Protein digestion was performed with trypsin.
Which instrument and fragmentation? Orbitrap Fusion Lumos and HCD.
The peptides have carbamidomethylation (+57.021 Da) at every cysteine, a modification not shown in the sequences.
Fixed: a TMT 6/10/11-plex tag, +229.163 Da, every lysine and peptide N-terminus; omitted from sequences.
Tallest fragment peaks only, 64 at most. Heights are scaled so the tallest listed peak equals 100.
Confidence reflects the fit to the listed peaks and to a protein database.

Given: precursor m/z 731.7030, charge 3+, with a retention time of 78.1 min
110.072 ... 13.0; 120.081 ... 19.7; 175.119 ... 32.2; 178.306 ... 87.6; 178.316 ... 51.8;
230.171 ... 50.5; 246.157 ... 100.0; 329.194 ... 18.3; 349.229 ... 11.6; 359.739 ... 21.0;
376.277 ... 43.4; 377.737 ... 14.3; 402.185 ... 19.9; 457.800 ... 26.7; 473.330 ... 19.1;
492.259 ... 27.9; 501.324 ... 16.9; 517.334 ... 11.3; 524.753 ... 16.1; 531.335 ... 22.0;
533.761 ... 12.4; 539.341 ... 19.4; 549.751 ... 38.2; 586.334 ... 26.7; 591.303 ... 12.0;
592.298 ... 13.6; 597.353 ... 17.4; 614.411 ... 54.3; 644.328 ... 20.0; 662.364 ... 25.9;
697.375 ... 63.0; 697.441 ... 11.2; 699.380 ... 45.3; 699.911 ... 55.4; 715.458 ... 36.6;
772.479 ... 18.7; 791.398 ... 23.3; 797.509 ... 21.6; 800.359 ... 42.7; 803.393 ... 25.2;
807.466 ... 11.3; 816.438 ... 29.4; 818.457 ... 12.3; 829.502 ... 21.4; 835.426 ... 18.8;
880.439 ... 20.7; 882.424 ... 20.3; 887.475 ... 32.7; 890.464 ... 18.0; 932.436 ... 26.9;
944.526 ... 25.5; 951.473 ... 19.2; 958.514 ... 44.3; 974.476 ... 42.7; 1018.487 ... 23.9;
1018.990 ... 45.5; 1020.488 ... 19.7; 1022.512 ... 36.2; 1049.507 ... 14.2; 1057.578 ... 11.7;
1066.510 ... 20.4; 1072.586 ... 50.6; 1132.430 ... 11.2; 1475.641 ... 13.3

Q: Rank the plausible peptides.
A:
#1 MKPVFCGN[+0.9840]FEYDAR (99%)

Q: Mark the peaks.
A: 120.081: imm F; 175.119: y1; 230.171: intact tag; 246.157: y2; 359.739: b2++; 457.800: b4++; 531.335: b5++; 697.375: b8++; 797.509: b3-H2O; 800.359: y6; 835.426: b10++; 974.476: b12++; 1132.430: y9; 1475.641: y12

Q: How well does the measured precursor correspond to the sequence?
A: Taking 731.7006 as the calculated m/z, the error equals +3.3 ppm.

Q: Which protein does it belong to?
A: Serine/arginine-rich splicing factor RS40 (RS40, P92965), residues 1 to 14 (not unique: other genes encoding it, 6).